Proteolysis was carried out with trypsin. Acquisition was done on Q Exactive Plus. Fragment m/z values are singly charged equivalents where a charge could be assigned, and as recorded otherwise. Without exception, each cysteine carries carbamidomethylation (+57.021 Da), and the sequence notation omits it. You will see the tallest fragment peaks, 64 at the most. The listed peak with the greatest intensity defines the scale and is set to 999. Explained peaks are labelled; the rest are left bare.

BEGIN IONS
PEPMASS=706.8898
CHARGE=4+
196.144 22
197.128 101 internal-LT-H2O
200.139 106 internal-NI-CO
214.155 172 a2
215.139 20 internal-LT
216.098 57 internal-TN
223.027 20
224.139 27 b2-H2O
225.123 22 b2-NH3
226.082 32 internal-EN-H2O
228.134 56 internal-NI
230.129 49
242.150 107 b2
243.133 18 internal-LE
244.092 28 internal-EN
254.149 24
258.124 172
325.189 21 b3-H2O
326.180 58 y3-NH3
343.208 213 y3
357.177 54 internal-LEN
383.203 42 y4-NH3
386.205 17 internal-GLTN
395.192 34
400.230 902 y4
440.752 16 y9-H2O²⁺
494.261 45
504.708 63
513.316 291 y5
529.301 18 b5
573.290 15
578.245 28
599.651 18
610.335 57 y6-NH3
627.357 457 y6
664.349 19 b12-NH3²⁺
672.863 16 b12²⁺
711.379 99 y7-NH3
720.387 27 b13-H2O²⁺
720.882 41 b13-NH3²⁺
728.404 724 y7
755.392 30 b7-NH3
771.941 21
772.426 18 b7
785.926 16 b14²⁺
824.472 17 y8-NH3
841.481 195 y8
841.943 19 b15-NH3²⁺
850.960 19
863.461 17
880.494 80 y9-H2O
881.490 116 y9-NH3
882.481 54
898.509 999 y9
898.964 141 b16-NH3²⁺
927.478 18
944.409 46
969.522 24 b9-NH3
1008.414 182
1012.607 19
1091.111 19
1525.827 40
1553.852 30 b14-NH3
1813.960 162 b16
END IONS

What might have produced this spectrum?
{"QLTSVKDLTKDDILENIGLTNLGPAR": "99%"}

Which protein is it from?
SUF system FeS cluster assembly protein (nifU, A0A060HJP3), residues 80 to 105.

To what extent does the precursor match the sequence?
Referenced to the computed m/z of 706.8908, the error is -1.4 ppm.

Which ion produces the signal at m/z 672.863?
m/z 672.863, ion b12²⁺, the first 12 residues (QLTSVKDLTKDD), charge 2+.